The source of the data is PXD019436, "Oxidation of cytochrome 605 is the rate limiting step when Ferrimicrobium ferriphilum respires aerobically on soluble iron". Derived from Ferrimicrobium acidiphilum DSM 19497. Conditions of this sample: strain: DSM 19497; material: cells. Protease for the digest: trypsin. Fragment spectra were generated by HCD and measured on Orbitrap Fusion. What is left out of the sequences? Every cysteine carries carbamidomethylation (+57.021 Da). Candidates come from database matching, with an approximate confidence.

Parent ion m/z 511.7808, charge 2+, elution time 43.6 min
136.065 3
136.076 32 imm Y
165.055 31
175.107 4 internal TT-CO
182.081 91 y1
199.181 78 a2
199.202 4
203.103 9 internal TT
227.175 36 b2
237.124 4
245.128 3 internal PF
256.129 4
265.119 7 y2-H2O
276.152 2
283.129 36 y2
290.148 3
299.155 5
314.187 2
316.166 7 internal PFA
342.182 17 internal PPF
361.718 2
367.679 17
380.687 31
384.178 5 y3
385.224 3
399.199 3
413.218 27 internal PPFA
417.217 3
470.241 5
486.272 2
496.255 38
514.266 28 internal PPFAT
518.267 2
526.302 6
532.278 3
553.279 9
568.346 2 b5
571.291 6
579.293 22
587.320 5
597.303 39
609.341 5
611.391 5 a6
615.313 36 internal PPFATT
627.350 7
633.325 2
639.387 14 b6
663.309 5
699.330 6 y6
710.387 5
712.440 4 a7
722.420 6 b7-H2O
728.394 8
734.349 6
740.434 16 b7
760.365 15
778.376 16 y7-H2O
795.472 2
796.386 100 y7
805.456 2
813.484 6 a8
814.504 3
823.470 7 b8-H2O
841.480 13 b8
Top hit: LLPPFATTY [very strong, 99%]
Molecular formula: C51H75N9O13; Precursor error: -1.4 ppm; Matched intensity: 66%; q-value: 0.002; Protein: cytochrome-c oxidase (ctaC2, A0A0D8FR91); Organism: Ferrimicrobium acidiphilum; Observed mass: 1021.547 Da; Peptide ends: one end was not made by the enzyme